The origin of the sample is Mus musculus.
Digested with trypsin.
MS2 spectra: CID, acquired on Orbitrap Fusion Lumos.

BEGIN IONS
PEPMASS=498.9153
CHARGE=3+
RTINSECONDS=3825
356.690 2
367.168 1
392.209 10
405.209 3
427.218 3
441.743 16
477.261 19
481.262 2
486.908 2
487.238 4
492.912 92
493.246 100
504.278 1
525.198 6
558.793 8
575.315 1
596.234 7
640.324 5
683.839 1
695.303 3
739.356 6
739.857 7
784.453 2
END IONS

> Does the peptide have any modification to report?
None.

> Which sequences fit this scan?
QSYYAVAHAVTER
Confidence in the match: high
Competing matches: none found

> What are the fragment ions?
y3 = 405.209; y4 = 504.278; y5 = 575.315; y6²⁺ = 356.690; y7²⁺ = 392.209; y8²⁺ = 441.743; y9²⁺ = 477.261; y10²⁺ = 558.793; y11²⁺ = 640.324; y11³⁺ = 427.218; y12²⁺ = 683.839; b4-NH3 = 525.198; b5-NH3 = 596.234; b6-NH3 = 695.303; precursor-H2O³⁺ = 492.912; precursor-H2O³⁺ iso1 = 493.246